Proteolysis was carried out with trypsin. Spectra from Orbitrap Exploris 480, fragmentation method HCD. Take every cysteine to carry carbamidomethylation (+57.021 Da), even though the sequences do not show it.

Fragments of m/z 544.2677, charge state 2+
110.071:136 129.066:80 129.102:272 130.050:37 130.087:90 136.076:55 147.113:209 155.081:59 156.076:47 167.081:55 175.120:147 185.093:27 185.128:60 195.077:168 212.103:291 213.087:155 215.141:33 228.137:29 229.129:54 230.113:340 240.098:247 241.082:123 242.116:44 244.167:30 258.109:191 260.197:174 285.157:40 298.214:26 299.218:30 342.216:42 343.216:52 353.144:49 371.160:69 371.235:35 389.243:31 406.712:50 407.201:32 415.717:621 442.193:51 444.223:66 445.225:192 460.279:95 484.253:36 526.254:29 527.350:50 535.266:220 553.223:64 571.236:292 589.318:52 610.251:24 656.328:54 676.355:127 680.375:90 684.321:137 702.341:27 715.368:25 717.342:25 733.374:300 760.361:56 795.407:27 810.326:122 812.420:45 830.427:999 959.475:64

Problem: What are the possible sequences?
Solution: QEPGSEAEIK (secure)

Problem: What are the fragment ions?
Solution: 129.102 -> y1-H2O+, 130.087 -> y1-NH3+, 147.113 -> y1+, 155.081 -> int PG, 230.113 -> a2+, 240.098 -> b2-H2O+, 241.082 -> b2-NH3+, 242.116 -> int PGS, 258.109 -> b2+, 260.197 -> y2+, 371.160 -> int EPGS, 389.243 -> y3+, 406.712 -> y8-H2O++, 407.201 -> y8-NH3++, 415.717 -> y8++, 442.193 -> int PGSEA, 460.279 -> y4+, 535.266 -> p-H2O++, 571.236 -> int PGSEAE, 589.318 -> y5+, 610.251 -> b6-H2O+, 676.355 -> y6+, 715.368 -> y7-H2O+, 733.374 -> y7+, 810.326 -> b8-H2O+, 812.420 -> y8-H2O+, 830.427 -> y8+, 959.475 -> y9+

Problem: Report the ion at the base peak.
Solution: Peak m/z 830.427 -> y8+: the last 8 residues (PGSEAEIK), charge 1+.

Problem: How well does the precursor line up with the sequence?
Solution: m/z calculated: 544.2669. Resulting error: +1.4 ppm.